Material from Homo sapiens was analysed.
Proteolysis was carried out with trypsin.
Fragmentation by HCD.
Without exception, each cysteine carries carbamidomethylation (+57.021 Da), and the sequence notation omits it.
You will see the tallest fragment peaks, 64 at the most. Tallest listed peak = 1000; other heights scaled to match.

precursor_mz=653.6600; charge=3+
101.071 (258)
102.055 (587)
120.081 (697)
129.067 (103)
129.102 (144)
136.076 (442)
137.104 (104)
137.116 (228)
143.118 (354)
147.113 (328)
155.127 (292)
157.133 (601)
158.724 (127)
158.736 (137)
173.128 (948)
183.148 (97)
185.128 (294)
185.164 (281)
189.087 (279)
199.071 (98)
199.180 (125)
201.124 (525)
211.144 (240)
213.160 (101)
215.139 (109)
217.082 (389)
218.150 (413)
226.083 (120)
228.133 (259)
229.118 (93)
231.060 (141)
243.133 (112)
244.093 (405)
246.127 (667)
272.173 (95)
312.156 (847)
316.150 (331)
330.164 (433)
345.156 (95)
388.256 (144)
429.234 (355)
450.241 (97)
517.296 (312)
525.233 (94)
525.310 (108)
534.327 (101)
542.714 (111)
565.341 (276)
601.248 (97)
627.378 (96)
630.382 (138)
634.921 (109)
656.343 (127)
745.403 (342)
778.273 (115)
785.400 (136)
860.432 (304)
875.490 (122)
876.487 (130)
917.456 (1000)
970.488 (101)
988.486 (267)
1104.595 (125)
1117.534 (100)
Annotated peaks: 147.113 = y1, 218.150 = y2, 388.256 = y4, 517.296 = y5, 630.382 = y6, 745.403 = y7, 860.432 = y8, 917.456 = y9, 988.486 = y10, 1117.534 = y11, 217.082 = b2, 330.164 = b3, 429.234 = b4, 970.488 = b9, 129.102 = y1-H2O, 201.124 = y2-NH3, 199.071 = b2-H2O, 312.156 = b3-H2O, 189.087 = a2, 244.093 = AGD internal, 101.071 = imm Q, 102.055 = imm E
Top hit: DTLVQGLNEAGDDLEAVAK picked at isotope +1
Reliability: 60%
Other possibilities: DTLVQGLN(+0.98)EAGDDLEAVAK, 20%; DTLVQ(+0.98)GLNEAGDDLEAVAK, 10%
Source protein: eIF5-mimic protein 1 (BZW2, Q9Y6E2); Position in protein: 32-50; Protein's organism: Homo sapiens; Precursor neutral mass: 1957.958 Da (M+1 peak)